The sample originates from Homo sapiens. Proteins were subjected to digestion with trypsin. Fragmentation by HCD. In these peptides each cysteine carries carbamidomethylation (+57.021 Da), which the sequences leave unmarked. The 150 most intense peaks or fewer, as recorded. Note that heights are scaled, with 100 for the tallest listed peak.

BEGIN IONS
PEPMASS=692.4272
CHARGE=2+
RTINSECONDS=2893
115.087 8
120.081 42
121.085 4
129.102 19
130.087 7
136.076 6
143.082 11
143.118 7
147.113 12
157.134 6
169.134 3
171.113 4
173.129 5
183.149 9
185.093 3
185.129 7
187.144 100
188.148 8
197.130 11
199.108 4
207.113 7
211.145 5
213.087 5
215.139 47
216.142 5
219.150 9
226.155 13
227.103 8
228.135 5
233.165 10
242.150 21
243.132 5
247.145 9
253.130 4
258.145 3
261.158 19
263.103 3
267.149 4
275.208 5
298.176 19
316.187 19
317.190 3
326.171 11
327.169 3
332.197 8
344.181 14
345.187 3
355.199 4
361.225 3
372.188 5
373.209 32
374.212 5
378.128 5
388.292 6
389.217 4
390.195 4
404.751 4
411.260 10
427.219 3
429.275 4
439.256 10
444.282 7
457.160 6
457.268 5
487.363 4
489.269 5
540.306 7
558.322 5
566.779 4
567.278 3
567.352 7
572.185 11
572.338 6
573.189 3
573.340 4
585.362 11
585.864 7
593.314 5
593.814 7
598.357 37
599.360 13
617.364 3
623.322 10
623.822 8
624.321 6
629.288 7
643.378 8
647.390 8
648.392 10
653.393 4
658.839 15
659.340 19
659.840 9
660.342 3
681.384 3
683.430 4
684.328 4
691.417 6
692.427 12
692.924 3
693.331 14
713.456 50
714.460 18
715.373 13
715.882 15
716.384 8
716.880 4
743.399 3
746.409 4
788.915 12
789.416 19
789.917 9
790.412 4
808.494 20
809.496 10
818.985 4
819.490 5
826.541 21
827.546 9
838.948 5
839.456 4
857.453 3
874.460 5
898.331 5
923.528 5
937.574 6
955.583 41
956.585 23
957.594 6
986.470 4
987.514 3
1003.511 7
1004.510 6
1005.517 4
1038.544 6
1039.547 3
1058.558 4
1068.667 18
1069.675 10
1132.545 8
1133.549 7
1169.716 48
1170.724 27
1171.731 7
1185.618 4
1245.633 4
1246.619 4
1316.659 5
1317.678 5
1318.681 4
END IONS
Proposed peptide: TITIEIPEVLKK
Probability: 99%
Mods: none
Elemental formula: C64H114N14O19
Theoretical neutral mass: 1382.8385 Da
Mass error: +1.0 ppm
Explained intensity: 44%
Bonds covered: 9 of 11
Neutral mass: 1382.840 Da
Residues whose order the peaks leave open: T1-I2, P7-E8
Identified fragments: 147.113 y1+; 275.208 y2+; 388.292 y3+; 487.363 y4+; 713.456 y6+; 826.541 y7+; 955.583 y8+; 1068.667 y9+; 1169.716 y10+; 585.362 y10++; 215.139 b2+; 316.187 b3+; 429.275 b4+; 129.102 y1-H2O+; 130.087 y1-NH3+; 937.574 y8-H2O+; 197.130 b2-H2O+; 298.176 b3-H2O+; 411.260 b4-H2O+; 540.306 b5-H2O+; 653.393 b6-H2O+; 187.144 a2+; 692.427 parent++; 326.171 internal PEV; 344.181 internal TIE; 439.256 internal IPEV; 457.268 internal ITIE; 567.352 internal PEVLK; 188.148 a2+ 13C; 216.142 b2+ 13C; 317.190 b3+ 13C; 345.187 internal TIE 13C; 585.864 y10++ 13C; 692.924 parent++ 13C; 714.460 y6+ 13C; 827.546 y7+ 13C; 956.585 y8+ 13C; 957.594 y8+ 13C2; 1069.675 y9+ 13C; 1170.724 y10+ 13C; 1171.731 y10+ 13C2